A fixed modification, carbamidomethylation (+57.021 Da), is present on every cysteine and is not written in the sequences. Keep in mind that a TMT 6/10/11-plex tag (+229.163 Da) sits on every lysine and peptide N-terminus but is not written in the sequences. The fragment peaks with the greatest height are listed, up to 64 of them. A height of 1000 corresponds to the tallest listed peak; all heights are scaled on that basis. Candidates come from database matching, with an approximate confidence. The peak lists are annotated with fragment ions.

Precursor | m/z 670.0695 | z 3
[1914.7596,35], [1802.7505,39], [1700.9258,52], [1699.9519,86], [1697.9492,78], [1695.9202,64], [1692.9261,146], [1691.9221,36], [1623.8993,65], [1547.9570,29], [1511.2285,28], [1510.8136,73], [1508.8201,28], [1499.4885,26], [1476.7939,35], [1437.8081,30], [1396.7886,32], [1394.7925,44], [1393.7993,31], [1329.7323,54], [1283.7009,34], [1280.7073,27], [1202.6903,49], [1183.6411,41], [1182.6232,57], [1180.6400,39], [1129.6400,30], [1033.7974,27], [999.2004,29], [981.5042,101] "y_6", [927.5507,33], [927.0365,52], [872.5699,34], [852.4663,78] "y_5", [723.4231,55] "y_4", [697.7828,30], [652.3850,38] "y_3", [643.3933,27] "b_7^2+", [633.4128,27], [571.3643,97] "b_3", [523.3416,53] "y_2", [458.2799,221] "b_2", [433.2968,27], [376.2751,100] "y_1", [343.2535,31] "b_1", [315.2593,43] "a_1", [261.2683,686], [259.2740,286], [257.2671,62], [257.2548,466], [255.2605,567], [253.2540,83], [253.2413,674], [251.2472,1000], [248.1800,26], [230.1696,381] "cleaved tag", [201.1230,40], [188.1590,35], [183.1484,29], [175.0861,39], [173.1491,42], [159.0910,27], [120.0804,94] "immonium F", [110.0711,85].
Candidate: IDIVKEEAEFK (probable, 90%)
Monoisotopic mass: 2007.1861 Da
Error: +0.3 ppm
Matched intensity: 19%
Bonds covered: 9 of 10
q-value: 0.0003
Organism: Mytilus galloprovincialis
Neutral mass: 2007.187 Da

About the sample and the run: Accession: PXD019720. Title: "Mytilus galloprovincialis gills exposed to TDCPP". The sample is from Mytilus galloprovincialis. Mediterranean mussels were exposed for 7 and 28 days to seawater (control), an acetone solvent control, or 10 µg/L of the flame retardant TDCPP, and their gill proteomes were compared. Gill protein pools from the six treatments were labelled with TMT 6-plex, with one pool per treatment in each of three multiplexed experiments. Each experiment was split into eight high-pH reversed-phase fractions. The sample: run type: fraction series; material: gills; mixed conditions: control, solvent control (acetone) and TDCPP 10 µg/L at 7 and 28 days; extract: high pH reversed-phase peptide fraction; fraction: fraction 4. Proteolysis was carried out with trypsin. Spectra from LTQ Orbitrap Elite.